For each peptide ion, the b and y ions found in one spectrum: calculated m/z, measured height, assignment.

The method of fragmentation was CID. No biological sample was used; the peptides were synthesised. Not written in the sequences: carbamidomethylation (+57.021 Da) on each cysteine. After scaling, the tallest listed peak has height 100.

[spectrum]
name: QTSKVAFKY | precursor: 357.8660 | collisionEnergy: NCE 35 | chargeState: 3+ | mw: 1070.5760
|mass|relative abundance|label|
|---|---|---|
|182.081|7|y1|
|223.124|1|b4 2+|
|229.126|4|y3 2+|
|230.114|1|b2|
|264.644|12|y4 2+|
|272.658|1|b5 2+|
|308.177|3|b6 2+|
|310.176|3|y2|
|314.179|28|y5 2+|
|317.146|1|b3|
|378.226|4|y6 2+|
|421.742|12|y7 2+|
|445.241|2|b4|
|445.758|16|b8 2+|
|457.245|59|y3|
|472.266|8|y8 2+|
|528.282|100|y4|
|544.309|1|b5|
|627.350|2|y5|
|762.414|1|b7|
|890.509|1|b8|

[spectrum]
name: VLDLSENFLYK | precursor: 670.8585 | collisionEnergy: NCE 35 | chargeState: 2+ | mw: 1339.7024
|mass|relative abundance|label|
|---|---|---|
|213.160|12|b2|
|310.176|19|y2|
|328.187|39|b3|
|407.211|1|y6 2+|
|423.260|10|y3|
|441.271|15|b4|
|450.727|1|y7 2+|
|507.269|1|y8 2+|
|528.303|9|b5|
|564.782|5|y9 2+|
|570.329|10|y4|
|657.345|6|b6|
|684.372|19|y5|
|771.388|4|b7|
|813.414|36|y6|
|900.446|99|y7|
|918.457|5|b8|
|1013.530|33|y8|
|1031.541|17|b9|
|1128.557|100|y9|
|1194.604|12|b10|
|1241.641|3|y10|

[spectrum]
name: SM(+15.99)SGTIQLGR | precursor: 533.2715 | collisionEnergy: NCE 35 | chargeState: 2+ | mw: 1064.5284
|mass|relative abundance|label|
|---|---|---|
|175.119|2|y1|
|232.140|15|y2|
|235.075|25|b2|
|293.687|1|y5 2+|
|322.107|9|b3|
|344.211|1|y6 2+|
|345.224|21|y3|
|379.128|2|b4|
|416.238|3|y8 2+|
|473.283|32|y4|
|480.176|7|b5|
|489.755|7|y9 2+|
|586.367|19|y5|
|593.260|8|b6|
|687.415|11|y6|
|721.319|8|b7|
|744.436|24|y7|
|831.468|100|y8|
|834.403|12|b8|
|891.424|2|b9|
|978.504|1|y9|

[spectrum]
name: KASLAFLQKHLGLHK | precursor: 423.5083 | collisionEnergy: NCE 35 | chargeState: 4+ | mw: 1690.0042
|mass|relative abundance|label|
|---|---|---|
|144.089|1|b3 2+|
|147.113|11|y1|
|199.132|3|y3 2+|
|200.139|5|b2|
|227.642|6|y4 2+|
|235.478|1|y6 3+|
|236.150|3|b5 2+|
|278.177|2|y7 3+|
|284.172|37|y2|
|284.184|37|y5 2+|
|287.171|3|b3|
|309.684|8|b6 2+|
|320.863|2|y8 3+|
|329.871|4|b9 3+|
|352.714|60|y6 2+|
|366.226|21|b7 2+|
|375.557|23|b10 3+|
|397.256|8|y3|
|400.255|32|b4|
|407.580|38|y10 3+|
|413.252|8|b11 3+|
|416.761|7|y7 2+|
|430.255|3|b8 2+|
|431.259|5|y11 3+|
|432.259|5|b12 3+|
|454.277|77|y4|
|468.954|11|y12 3+|
|469.954|7|b13 3+|
|471.293|100|b5|
|480.791|42|y8 2+|
|494.303|12|b9 2+|
|497.965|57|y13 3+|
|537.333|69|y9 2+|
|562.832|29|b10 2+|
|567.361|14|y5|
|610.867|46|y10 2+|
|618.361|46|b6|
|619.374|21|b11 2+|
|646.385|24|y11 2+|
|702.927|9|y12 2+|
|704.420|19|y6|
|704.427|19|b13 2+|
|731.445|5|b7|
|746.443|3|y13 2+|
|832.515|2|y7|
|859.504|2|b8|
|960.574|1|y8|
|987.599|3|b9|

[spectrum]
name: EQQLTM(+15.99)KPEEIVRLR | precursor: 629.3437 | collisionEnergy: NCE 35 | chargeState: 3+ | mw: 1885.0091
|mass|relative abundance|label|
|---|---|---|
|175.119|1|y1|
|258.108|6|b2|
|272.190|2|y4 2+|
|288.203|2|y2|
|328.732|14|y5 2+|
|386.167|4|b3|
|393.253|30|y6 2+|
|438.218|1|b7 2+|
|444.304|1|y3|
|457.775|1|y7 2+|
|486.745|1|b8 2+|
|499.251|5|b4|
|506.301|35|y8 2+|
|551.266|2|b9 2+|
|570.348|33|y9 2+|
|600.299|7|b5|
|643.866|31|y10 2+|
|656.457|2|y5|
|672.329|1|b11 2+|
|694.390|82|y11 2+|
|721.863|2|b12 2+|
|750.932|92|y12 2+|
|785.499|3|y6|
|799.914|1|b13 2+|
|814.961|100|y13 2+|
|856.456|8|b14 2+|
|875.429|2|b7|
|878.991|3|y14 2+|
|972.482|1|b8|
|1011.595|1|y8|
|1101.525|2|b9|
|1139.690|1|y9|
|1230.567|1|b10|
|1286.725|1|y10|

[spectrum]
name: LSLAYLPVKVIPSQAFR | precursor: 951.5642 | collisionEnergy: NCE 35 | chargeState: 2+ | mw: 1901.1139
|mass|relative abundance|label|
|---|---|---|
|314.207|1|b3|
|322.187|1|y2|
|385.245|2|b4|
|393.224|1|y3|
|459.264|1|y8 2+|
|493.308|1|b9 2+|
|521.283|1|y4|
|523.311|2|y9 2+|
|548.308|5|b5|
|599.384|2|b11 2+|
|608.315|1|y5|
|621.372|5|y11 2+|
|661.392|3|b6|
|677.914|6|y12 2+|
|691.426|1|b13 2+|
|705.368|26|y6|
|755.456|1|b14 2+|
|758.445|1|b7|
|759.446|5|y13 2+|
|790.974|1|b15 2+|
|818.452|16|y7|
|851.506|6|y15 2+|
|857.513|2|b8|
|864.508|1|b16 2+|
|895.022|2|y16 2+|
|917.520|16|y8|
|985.608|1|b9|
|1045.615|10|y9|
|1084.677|7|b10|
|1144.684|4|y10|
|1197.760|12|b11|
|1241.736|100|y11|
|1294.813|1|b12|
|1354.821|9|y12|
|1381.845|1|b13|
|1509.904|1|b14|
|1517.884|3|y13|
|1580.941|1|b15|
|1588.921|1|y14|
|1702.005|1|y15|
|1728.009|1|b16|

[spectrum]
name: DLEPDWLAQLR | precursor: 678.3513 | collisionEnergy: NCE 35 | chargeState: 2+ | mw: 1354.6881
|mass|relative abundance|label|
|---|---|---|
|229.118|11|b2|
|288.203|4|y2|
|358.161|19|b3|
|393.735|1|y6 2+|
|416.262|7|y3|
|451.248|1|y7 2+|
|455.214|1|b4|
|487.299|17|y4|
|499.775|36|y8 2+|
|564.296|19|y9 2+|
|570.241|1|b5|
|600.383|11|y5|
|620.838|1|y10 2+|
|756.320|6|b6|
|786.462|5|y6|
|869.404|8|b7|
|901.489|2|y7|
|940.441|4|b8|
|998.542|100|y8|
|1068.500|3|b9|
|1127.584|5|y9|
|1181.584|3|b10|

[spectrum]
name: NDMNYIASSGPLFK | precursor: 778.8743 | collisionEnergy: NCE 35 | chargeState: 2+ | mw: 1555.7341
|mass|relative abundance|label|
|---|---|---|
|230.077|3|b2|
|294.181|8|y2|
|361.118|10|b3|
|368.205|1|y7 2+|
|403.724|1|y8 2+|
|407.265|1|y3|
|460.266|1|y9 2+|
|475.161|8|b4|
|504.318|36|y4|
|561.340|41|y5|
|638.224|44|b5|
|648.372|35|y6|
|664.339|14|y12 2+|
|721.853|11|y13 2+|
|735.404|64|y7|
|751.308|37|b6|
|806.441|100|y8|
|822.345|14|b7|
|909.377|9|b8|
|919.525|68|y9|
|996.409|13|b9|
|1053.431|12|b10|
|1082.588|33|y10|
|1150.483|1|b11|
|1196.631|19|y11|
|1263.567|9|b12|
|1327.672|5|y12|
|1410.636|13|b13|